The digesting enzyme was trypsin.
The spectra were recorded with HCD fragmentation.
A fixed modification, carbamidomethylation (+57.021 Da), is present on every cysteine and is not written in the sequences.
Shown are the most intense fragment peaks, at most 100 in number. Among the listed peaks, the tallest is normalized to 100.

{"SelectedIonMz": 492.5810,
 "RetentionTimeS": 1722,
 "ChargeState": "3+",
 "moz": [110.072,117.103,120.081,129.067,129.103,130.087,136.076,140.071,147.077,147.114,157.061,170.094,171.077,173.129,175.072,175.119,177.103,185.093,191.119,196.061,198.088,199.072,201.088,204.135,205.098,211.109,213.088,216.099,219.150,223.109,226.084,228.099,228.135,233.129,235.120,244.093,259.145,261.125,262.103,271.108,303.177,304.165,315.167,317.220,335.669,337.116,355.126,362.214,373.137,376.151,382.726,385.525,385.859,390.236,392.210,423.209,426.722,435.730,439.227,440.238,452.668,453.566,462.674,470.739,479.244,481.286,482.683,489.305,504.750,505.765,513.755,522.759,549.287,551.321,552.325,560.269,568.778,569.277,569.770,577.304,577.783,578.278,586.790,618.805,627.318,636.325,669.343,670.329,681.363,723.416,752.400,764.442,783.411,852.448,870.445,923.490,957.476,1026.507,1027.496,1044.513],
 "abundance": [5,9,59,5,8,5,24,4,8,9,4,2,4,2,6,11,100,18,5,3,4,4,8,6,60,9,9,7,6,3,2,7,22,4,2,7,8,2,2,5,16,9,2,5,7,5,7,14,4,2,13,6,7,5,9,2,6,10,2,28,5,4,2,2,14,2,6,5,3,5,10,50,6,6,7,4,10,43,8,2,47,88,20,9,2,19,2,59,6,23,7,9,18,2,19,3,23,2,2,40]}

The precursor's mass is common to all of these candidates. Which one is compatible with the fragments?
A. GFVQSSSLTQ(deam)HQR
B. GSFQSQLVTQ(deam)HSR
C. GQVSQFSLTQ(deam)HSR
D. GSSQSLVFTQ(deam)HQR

Candidate A, GFVQSSSLTQ(deam)HQR.

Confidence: 0.99
Matched peaks: immonium H = 110.072 | immonium F = 120.081 | internal-SS-CO = 147.077 | internal-SS-H2O = 157.061 | internal-SS = 175.072 | y1 = 175.119 | a2 = 177.103 | internal-QS-H2O = 198.088 | b2 = 205.098 | internal-QS = 216.099 | internal-VQ = 228.135 | internal-SSS-H2O = 244.093 | internal-SSS = 262.103 | y2 = 303.177 | b3 = 304.165 | internal-VQS = 315.167 | y5(2+) = 335.669 | y6(2+) = 392.210 | y3-NH3 = 423.209 | y7-H2O(2+) = 426.722 | y7(2+) = 435.730 | y3 = 440.238 | y8(2+) = 479.244 | y9-H2O(2+) = 513.755 | y9(2+) = 522.759 | y4 = 569.277 | y10-H2O(2+) = 577.783 | b11-H2O(2+) = 578.278 | y10(2+) = 586.790 | y11-H2O(2+) = 627.318 | y11(2+) = 636.325 | y5 = 670.329 | y6 = 783.411 | y7 = 870.445 | y8 = 957.476 | y9-H2O = 1026.507 | y9-NH3 = 1027.496 | y9 = 1044.513
Apparently also in the isolation window: DPYSSAEPHVSGVK/3 at m/z 491.57, with y1 = 147.114 | b2 = 213.088 | b3 = 376.151 | y4 = 390.236 | y5 = 489.305 | y7 = 723.416